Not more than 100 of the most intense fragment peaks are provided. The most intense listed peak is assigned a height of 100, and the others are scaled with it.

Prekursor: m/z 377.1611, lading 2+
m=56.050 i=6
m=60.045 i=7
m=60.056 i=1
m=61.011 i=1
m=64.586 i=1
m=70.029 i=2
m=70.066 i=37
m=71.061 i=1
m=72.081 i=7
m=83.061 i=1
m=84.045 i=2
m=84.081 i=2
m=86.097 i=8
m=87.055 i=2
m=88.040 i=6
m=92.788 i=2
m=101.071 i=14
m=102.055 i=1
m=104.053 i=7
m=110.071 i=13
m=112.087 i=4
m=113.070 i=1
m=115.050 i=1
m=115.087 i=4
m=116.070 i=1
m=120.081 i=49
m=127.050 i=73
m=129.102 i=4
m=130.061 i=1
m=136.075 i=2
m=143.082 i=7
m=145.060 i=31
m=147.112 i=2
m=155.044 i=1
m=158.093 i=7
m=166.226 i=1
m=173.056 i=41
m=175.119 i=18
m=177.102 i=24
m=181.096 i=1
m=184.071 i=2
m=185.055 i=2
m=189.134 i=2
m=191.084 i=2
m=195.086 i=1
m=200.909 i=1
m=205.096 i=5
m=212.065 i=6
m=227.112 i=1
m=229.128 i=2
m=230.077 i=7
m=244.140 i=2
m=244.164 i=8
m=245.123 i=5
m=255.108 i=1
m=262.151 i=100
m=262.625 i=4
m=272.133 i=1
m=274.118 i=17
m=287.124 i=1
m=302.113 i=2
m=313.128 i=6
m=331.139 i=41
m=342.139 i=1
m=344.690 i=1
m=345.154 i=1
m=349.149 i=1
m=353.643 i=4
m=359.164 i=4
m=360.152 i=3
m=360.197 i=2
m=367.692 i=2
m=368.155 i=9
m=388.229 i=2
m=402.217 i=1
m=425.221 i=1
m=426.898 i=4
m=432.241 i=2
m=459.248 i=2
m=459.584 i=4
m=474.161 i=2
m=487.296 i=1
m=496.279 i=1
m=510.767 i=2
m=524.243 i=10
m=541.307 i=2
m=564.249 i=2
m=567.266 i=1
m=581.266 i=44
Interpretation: GDGFDSR
Certainty: 75%
Runners-up: another sequence or form 25%
Peak labels:
262.151,y2
120.081,imm(F)
581.266,y5
173.056,b2
145.060,a2
177.102,int. GF-CO
175.119,y1
524.243,y4
368.155,precursor-H2O^2
230.077,b3
60.045,imm(S)
158.093,y1-NH3
212.065,b3-H2O
88.040,imm(D)
205.096,int. GF
245.123,y2-NH3
262.625,y4^2
359.164,y3-H2O
112.087,imm(R-NH3)
360.152,y3-NH3
244.140,y2-H2O
474.161,b5-H2O
155.044,b2-H2O

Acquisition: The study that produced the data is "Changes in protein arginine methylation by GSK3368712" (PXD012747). Organism(s): Homo sapiens. Protease: trypsin. MS2 fragmentation method: HCD.